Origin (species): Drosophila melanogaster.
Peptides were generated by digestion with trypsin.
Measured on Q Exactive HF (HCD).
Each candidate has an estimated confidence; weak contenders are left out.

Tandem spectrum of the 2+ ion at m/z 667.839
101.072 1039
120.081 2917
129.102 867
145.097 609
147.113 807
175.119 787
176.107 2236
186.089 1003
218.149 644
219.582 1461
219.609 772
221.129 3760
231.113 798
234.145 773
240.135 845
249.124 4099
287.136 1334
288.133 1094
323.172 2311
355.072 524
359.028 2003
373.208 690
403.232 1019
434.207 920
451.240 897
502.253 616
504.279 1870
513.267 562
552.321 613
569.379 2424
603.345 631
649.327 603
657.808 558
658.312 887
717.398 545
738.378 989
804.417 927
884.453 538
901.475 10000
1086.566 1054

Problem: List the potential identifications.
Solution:
1. FTGQPSNVTGQAK	99%

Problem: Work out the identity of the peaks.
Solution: immonium Q at 101.072, immonium F at 120.081, y1-H2O at 129.102, y1 at 147.113, int GQ at 186.089, y2 at 218.149, a2 at 221.129, b2-H2O at 231.113, b2 at 249.124, int TGQ at 287.136, b3-H2O at 288.133, y4 at 403.232, b4 at 434.207, y9++ at 451.240, y5 at 504.279, y6 at 603.345, y7 at 717.398, y8 at 804.417, y9-NH3 at 884.453, y9 at 901.475, y11 at 1086.566

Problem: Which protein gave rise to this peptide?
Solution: Apolipoprotein D (NLaz, M9PBN2), residues 90 to 102.

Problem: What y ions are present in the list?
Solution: y1, y2, y4, y5, y6, y7, y8, y9 and y11.

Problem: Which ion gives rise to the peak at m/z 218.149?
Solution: The identity of the m/z 218.149 peak is y2: the last 2 residues (AK), charge 1+.

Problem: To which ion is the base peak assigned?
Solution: The ion at m/z 901.475 is y9, corresponding to the last 9 residues (PSNVTGQAK), charge 1+.